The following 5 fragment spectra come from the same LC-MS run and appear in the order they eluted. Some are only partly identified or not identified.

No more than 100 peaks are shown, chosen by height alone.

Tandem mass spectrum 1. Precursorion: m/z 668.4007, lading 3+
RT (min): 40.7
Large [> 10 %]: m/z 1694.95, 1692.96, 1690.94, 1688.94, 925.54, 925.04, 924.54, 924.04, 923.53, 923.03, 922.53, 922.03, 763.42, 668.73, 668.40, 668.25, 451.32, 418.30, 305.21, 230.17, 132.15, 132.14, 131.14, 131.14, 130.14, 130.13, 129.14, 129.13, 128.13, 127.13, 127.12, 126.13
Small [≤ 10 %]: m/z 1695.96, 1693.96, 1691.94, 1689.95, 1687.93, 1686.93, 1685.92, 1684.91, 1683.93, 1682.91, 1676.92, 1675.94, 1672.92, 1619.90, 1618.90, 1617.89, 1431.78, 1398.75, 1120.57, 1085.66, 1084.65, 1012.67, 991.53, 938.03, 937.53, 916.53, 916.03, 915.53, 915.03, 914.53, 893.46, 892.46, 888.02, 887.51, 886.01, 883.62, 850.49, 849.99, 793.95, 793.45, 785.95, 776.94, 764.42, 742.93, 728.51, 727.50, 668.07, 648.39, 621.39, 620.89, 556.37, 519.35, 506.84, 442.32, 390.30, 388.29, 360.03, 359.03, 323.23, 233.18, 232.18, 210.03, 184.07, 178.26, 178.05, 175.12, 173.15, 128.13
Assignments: 126.13 [reporter ion], 127.12 [reporter ion], 127.13 [reporter ion], 128.13 [reporter ion], 128.13 [reporter ion], 129.13 [reporter ion], 129.14 [reporter ion], 130.13 [reporter ion], 130.14 [reporter ion], 131.14 [reporter ion], 131.14 [reporter ion], 132.14 [reporter ion], 132.15 [reporter ion], 305.21 [tag ion], 390.30 [a1], 418.30 [b1], 451.32 [y1], 506.84 [y3²⁺], 519.35 [a2], 556.37 [y4²⁺], 620.89 [y5²⁺], 621.39 [y5²⁺ iso1], 668.40 [parent³⁺], 668.73 [parent³⁺ iso1], 763.42 [b4], 764.42 [b4 iso1], 776.94 [b8²⁺], 793.45 [y8²⁺], 793.95 [y8²⁺ iso1], 892.46 [b5], 893.46 [b5 iso1], 991.53 [b6], 1012.67 [y3]
Proposed peptide: (+304.21)-IESEEVK(+304.21)EK(+304.21)
Conf.: likely
Neutral mass: 2002.180 Da

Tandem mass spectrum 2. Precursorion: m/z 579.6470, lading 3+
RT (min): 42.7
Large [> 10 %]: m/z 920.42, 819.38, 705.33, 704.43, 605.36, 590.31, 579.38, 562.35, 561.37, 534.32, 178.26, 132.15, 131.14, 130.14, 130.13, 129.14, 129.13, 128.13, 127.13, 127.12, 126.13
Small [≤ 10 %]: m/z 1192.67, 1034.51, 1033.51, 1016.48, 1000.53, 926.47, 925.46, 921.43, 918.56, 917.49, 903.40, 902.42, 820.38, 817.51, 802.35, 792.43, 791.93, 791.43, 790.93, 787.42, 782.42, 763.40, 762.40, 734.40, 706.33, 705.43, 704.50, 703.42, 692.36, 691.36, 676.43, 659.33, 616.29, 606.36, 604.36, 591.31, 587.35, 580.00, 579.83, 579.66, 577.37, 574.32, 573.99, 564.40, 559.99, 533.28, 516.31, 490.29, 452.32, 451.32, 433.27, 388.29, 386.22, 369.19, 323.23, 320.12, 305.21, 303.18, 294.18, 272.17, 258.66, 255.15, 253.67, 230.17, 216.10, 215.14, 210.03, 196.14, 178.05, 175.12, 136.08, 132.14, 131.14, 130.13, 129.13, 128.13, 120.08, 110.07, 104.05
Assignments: 120.08 [immonium F], 126.13 [reporter ion], 127.12 [reporter ion], 127.13 [reporter ion], 128.13 [reporter ion], 128.13 [reporter ion], 129.13 [reporter ion], 129.13 [reporter ion], 129.14 [reporter ion], 130.13 [reporter ion], 130.13 [reporter ion], 130.14 [reporter ion], 131.14 [reporter ion], 131.14 [reporter ion], 132.14 [reporter ion], 132.15 [reporter ion], 175.12 [y1], 215.14 [int(IT)], 216.10 [int(TN)], 255.15 [y2-NH3], 272.17 [y2], 305.21 [tag ion], 320.12 [int(N(+0.98)GF)], 369.19 [y3-NH3], 386.22 [y3], 433.27 [b1], 516.31 [b2-H2O], 533.28 [y4], 534.32 [b2], 577.37 [a3], 587.35 [b3-H2O], 590.31 [y5], 591.31 [y5 iso1], 605.36 [b3], 606.36 [b3 iso1], 676.43 [a4], 704.43 [b4], 705.33 [y6], 705.43 [b4 iso1], 706.33 [y6 iso1], 802.35 [y7-NH3], 817.51 [b5], 819.38 [y7], 820.38 [y7 iso1], 902.42 [y8-H2O], 903.40 [y8-NH3], 918.56 [b6], 920.42 [y8], 921.43 [y8 iso1], 1016.48 [y9-NH3], 1033.51 [y9], 1034.51 [y9 iso1]
Proposed peptide: (+304.21)-QTAVITNN(+0.98)GFNPR
Conf.: confident
Molecular formula: C69[13C]7H122N20[15N]2O24; Matched intensity: 60%; Bonds covered: 12 of 12; Source protein: 1-phosphatidylinositol 4,5-bisphosphate phosphodiesterase delta-1 (Plcd1, Q8R3B1); Residues: 671-683; Neutral mass: 1735.919 Da; Order taken from the database: none

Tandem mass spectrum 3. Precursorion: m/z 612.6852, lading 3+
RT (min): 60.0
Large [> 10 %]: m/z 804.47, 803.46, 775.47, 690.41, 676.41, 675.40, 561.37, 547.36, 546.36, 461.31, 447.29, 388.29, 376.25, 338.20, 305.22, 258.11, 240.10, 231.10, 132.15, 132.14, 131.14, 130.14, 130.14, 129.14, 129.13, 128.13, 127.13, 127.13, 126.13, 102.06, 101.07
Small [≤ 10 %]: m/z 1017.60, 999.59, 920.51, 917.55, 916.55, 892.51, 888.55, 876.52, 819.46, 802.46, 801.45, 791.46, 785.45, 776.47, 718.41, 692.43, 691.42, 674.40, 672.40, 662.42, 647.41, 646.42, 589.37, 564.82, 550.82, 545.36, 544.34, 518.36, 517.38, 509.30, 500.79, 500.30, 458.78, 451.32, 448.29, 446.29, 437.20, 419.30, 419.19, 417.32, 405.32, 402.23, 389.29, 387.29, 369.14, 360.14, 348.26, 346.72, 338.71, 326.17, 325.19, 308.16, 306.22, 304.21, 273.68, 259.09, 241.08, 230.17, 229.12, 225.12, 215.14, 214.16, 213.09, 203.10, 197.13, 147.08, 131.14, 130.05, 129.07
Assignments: no assignments
Proposed peptide: no confident match
Neutral mass: 1835.034 Da

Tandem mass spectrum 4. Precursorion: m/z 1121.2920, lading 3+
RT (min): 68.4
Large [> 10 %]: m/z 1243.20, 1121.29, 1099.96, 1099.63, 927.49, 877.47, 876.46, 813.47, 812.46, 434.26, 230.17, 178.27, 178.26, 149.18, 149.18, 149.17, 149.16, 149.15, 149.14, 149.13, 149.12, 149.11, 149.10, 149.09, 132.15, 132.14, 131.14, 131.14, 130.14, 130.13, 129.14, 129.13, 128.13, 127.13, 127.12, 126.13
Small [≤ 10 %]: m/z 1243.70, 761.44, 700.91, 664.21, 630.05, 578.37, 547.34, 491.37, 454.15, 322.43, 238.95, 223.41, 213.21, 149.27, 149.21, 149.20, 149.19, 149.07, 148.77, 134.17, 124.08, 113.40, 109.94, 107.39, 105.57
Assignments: 126.13 [reporter ion], 127.12 [reporter ion], 127.13 [reporter ion], 128.13 [reporter ion], 129.13 [reporter ion], 129.14 [reporter ion], 130.13 [reporter ion], 130.14 [reporter ion], 131.14 [reporter ion], 131.14 [reporter ion], 132.14 [reporter ion], 132.15 [reporter ion], 434.26 [b1], 547.34 [b2], 761.44 [b4], 812.46 [y8-CH4SO], 813.47 [y8-CH4SO iso1], 876.46 [b5], 877.47 [b5 iso1], 927.49 [y9-CH4SO], 1099.63 [parent-CH4SO³⁺], 1099.96 [parent-CH4SO³⁺ iso1], 1243.20 [b14²⁺], 1243.70 [b14²⁺ iso1]
Proposed peptide: (+304.21)-ELVDDSITNVK(+304.21)K(+304.21)DDPM(+15.99)LLSSGR at M+1
Conf.: possible
Next best: (+304.21)-ELVDDSITNVK(+304.21)K(+304.21)DDP(+15.99)MLLSSGR at M+1 (unlikely)
The doubt is over which residue is modified.
Neutral mass: 3360.854 Da (M+1 peak)

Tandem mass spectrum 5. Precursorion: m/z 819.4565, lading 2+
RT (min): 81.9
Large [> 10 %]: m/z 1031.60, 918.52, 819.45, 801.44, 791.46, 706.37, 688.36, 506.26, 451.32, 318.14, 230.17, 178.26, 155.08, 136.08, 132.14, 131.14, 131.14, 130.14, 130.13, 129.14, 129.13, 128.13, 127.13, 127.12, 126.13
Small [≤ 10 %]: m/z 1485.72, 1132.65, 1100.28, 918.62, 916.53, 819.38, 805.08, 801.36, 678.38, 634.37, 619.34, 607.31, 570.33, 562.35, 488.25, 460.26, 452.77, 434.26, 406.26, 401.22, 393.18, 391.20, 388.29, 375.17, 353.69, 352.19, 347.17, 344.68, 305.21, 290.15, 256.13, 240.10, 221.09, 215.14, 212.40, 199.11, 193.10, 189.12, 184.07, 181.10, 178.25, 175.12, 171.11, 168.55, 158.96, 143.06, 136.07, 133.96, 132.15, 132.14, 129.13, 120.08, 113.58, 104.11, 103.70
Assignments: 126.13 [reporter ion], 127.12 [reporter ion], 127.13 [reporter ion], 128.13 [reporter ion], 129.13 [reporter ion], 129.13 [reporter ion], 129.14 [reporter ion], 130.13 [reporter ion], 130.14 [reporter ion], 131.14 [reporter ion], 131.14 [reporter ion], 132.14 [reporter ion], 132.14 [reporter ion], 132.15 [reporter ion], 136.08 [immonium Y], 155.08 [int(PG)], 171.11 [y2-H2O], 181.10 [int(TP-H2O)], 189.12 [y2], 193.10 [int(GY-CO)], 199.11 [int(TP)], 215.14 [int(IT)], 221.09 [int(GY)], 256.13 [int(TPG)], 305.21 [tag ion], 318.14 [int(PGY)], 352.19 [y3], 375.17 [int(PGYG)], 391.20 [y4-H2O], 406.26 [a1], 434.26 [b1], 506.26 [y5], 607.31 [y6], 619.34 [b3], 678.38 [a4], 688.36 [b4-H2O], 706.37 [b4], 801.44 [b5-H2O], 819.45 [parent²⁺], 918.52 [b6], 1031.60 [b7], 1132.65 [b8]
Proposed peptide: (+304.21)-EANSIVITPGYGL
Conf.: confident
Molecular formula: C68[13C]7H121N15[15N]2O23; Matched intensity: 77%; Bonds covered: 8 of 12; Source protein: NAD(P) transhydrogenase, mitochondrial (Nnt, Q61941); Residues: 923-935; Neutral mass: 1636.898 Da; Specificity: one end was not made by the enzyme; Order taken from the database: A2-N3, I5-V6, P9-G10, G12-L13

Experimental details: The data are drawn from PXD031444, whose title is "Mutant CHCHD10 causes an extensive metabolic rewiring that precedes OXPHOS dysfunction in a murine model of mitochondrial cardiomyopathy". The specimen is from Mus musculus. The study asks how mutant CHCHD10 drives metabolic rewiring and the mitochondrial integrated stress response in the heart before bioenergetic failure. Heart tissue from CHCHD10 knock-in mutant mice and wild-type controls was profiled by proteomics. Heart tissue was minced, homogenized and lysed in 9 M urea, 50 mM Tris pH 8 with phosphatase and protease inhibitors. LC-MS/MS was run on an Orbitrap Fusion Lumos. Sample details: material: heart. For digestion, trypsin was used. Setup: Orbitrap Fusion Lumos, HCD.